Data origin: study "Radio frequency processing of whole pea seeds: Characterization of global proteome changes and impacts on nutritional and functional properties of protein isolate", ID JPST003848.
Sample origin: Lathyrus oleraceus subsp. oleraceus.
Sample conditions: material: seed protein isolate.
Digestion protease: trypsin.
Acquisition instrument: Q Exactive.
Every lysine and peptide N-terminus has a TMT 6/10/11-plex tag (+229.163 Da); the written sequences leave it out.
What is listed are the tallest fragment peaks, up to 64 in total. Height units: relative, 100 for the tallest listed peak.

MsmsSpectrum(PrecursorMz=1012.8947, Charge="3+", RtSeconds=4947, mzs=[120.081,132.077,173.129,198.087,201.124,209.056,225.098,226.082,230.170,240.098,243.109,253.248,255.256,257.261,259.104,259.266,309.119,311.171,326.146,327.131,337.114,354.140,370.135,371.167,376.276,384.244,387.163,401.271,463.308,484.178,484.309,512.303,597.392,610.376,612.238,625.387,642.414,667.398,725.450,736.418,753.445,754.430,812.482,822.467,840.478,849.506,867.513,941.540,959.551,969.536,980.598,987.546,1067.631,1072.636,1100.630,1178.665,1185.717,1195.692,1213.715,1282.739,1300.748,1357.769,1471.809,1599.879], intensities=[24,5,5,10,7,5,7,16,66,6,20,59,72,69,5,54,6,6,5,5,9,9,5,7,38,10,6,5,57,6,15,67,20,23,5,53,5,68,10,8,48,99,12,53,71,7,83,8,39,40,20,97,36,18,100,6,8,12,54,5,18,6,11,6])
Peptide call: PGQIQSFLLSGNQNQQSILSGFSK
Confidence in the match: 0.50
Runners-up: PGQLQSFLLSGNQNQQSILSGFSK (confidence 0.50)
Mass alone cannot separate the I and L versions.
Measured neutral mass: 3035.662 Da
Fragment assignments for the first candidate: F immonium = 120.081, int. LS-28 = 173.129, int. LS = 201.124, intact tag = 230.170, int. NQ = 243.109, int. SGN = 259.104, int. QNQ = 371.167, y1 = 376.276, b2 = 384.244, int. SGNQ = 387.163, y2 = 463.308, a3 = 484.309, b3 = 512.303, a4 = 597.392, y3 = 610.376, b4 = 625.387, y4 = 667.398, a5 = 725.450, b5-17 = 736.418, b5 = 753.445, y5 = 754.430, a6 = 812.482, b6-18 = 822.467, b6 = 840.478, y6-18 = 849.506, y6 = 867.513, a7 = 959.551, b7-18 = 969.536, y7 = 980.598, b7 = 987.546, y8 = 1067.631, a8 = 1072.636, b8 = 1100.630, y9-17 = 1178.665, a9 = 1185.717, y9 = 1195.692, b9 = 1213.715, b10-18 = 1282.739, b10 = 1300.748, b11 = 1357.769, b12 = 1471.809, b13 = 1599.879